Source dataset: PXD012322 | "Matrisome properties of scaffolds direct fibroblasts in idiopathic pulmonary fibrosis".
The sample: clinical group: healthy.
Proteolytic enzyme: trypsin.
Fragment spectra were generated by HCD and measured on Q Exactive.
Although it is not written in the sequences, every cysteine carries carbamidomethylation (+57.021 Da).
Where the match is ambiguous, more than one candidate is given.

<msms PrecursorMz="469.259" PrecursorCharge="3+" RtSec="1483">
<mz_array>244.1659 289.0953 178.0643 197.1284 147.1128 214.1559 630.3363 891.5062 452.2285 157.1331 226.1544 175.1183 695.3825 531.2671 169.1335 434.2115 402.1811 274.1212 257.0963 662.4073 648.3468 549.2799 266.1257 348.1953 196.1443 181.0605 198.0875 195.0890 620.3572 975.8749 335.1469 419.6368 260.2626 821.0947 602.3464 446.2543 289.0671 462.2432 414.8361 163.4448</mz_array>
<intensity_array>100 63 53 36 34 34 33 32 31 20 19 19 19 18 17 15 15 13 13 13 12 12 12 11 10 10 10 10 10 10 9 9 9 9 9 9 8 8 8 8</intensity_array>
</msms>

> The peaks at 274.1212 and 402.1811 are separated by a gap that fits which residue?
Peak-to-peak difference 128.0599; matches glutamine (Q), residue mass 128.0586.

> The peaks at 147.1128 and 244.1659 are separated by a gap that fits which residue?
Observed 97.0531, residue mass 97.0528, matched to proline (P).

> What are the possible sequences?
#1 LCQIPVHGASVPK - 99%

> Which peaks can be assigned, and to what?
244.1659 y2, 147.1128 y1, 630.3363 b12++, 891.5062 y9, 226.1544 y2-H2O, 695.3825 y7, 402.1811 b3, 274.1212 b2, 549.2799 int PVHGAS, 266.1257 int HGA, 348.1953 y7++, 446.2543 y9++, 462.2432 int PVHGA

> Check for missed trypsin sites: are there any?
None.

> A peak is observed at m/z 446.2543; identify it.
The signal at m/z 446.2543 is annotated y9++: the last 9 residues (PVHGASVPK), charge 2+.

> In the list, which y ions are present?
y1, y2, y7 and y9.

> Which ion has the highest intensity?
Peak at m/z 244.1659, assigned y2: the last 2 residues (PK), charge 1+.